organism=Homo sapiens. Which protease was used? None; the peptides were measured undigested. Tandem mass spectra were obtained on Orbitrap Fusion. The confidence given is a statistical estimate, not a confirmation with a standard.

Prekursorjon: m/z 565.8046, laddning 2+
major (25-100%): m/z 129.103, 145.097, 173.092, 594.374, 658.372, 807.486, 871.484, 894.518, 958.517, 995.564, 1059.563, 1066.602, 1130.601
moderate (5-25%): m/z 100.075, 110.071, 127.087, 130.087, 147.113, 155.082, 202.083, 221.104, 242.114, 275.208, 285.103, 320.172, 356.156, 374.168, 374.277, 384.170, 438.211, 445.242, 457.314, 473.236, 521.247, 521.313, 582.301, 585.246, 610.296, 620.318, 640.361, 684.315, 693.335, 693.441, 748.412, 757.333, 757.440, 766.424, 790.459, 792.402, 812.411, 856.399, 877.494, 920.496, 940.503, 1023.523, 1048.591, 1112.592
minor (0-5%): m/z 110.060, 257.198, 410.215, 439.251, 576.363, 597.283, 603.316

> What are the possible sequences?
ATSNVHM[+15.9949]VKK
Chance of being right: 99%

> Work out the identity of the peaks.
{"y1": 147.113, "y2": 275.208, "y3": 374.277, "y4": 521.313, "y5": 658.372, "y6": 757.440, "y7": 871.484, "y8": 958.517, "y9": 1059.563, "b2": 173.092, "b4": 374.168, "b5": 473.236, "b6": 610.296, "b7": 757.333, "b8": 856.399, "y1-H2O": 129.103, "y1-NH3": 130.087, "y2-H2O": 257.198, "y4-CH4SO": 457.314, "y5-CH4SO": 594.374, "y6-CH4SO": 693.441, "y7-CH4SO": 807.486, "y8-CH4SO": 894.518, "y8-H2O": 940.503, "y9-CH4SO": 995.564, "b2-H2O": 155.082, "b3-H2O": 242.114, "b4-H2O": 356.156, "b7-CH4SO": 693.335, "b8-CH4SO": 792.402, "b9-CH4SO": 920.496, "a2": 145.097, "a5": 445.242, "a6": 582.301, "precursor": 1130.601, "internal SN": 202.083, "internal HM[+15.9949]": 285.103, "internal VHM[+15.9949]": 384.170, "internal SNVH": 438.211, "imm H": 110.071}

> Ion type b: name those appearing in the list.
b2, b4, b5, b6, b7 and b8.

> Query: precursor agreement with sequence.
The calculated m/z comes out at 565.8030, for an error of +2.9 ppm.

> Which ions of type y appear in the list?
y1, y2, y3, y4, y5, y6, y7, y8 and y9.